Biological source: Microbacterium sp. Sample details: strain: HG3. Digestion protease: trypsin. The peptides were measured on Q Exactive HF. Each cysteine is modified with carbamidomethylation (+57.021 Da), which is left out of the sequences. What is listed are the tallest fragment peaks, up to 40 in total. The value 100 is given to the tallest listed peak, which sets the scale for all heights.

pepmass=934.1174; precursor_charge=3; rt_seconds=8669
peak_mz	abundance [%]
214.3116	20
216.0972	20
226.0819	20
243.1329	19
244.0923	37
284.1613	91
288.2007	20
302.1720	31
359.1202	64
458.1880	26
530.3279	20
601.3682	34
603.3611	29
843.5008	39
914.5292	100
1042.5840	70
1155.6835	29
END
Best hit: NEDVEIEEDESENLIQALEAELLR
Estimated probability: 90%
Modifications: none
Precursor error: +0.2 ppm
Bond coverage: 10 of 23
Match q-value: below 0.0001
Neutral mass: 2799.330 Da
Residues the ladder does not order: N1-E2, E5-L14, L18-E19, E21-L22, L23-R24
Peak identities:
a2 216.0972
b2-H2O 226.0819
internal-EI 243.1329
b2 244.0923
y2 288.2007
b3 359.1202
b4 458.1880
y4 530.3279
y5 601.3682
y7 843.5008
y8 914.5292
y9 1042.5840
y10 1155.6835